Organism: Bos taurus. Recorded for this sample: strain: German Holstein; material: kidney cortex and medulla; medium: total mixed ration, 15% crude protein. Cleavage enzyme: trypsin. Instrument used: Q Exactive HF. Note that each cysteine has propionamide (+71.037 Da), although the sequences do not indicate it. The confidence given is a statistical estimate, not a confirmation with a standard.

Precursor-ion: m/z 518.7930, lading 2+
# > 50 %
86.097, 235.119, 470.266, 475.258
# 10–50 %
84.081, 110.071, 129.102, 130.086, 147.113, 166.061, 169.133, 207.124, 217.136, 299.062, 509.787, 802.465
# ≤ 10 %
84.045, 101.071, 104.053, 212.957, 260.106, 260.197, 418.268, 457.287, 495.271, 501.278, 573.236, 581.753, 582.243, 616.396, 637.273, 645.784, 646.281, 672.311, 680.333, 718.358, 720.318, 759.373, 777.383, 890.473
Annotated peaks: 147.113: y1, 260.197: y2, 418.268: y4, 616.396: y6, 802.465: y8, 470.266: y9++, 235.119: b2, 777.383: b8, 890.473: b9, 129.102: y1-H2O, 130.086: y1-NH3, 759.373: b8-H2O, 207.124: a2, 509.787: parent-H2O++, 84.045: imm(E-H2O), 84.081: imm(K-NH3), 86.097: imm(L/I), 110.071: imm(H)
Best candidate: PHGEVVSAIK [almost certain, 99%]
Chemical formula: C46H77N13O14; Monoisotopic mass: 1035.5713 Da; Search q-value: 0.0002; Precursor neutral mass: 1035.571 Da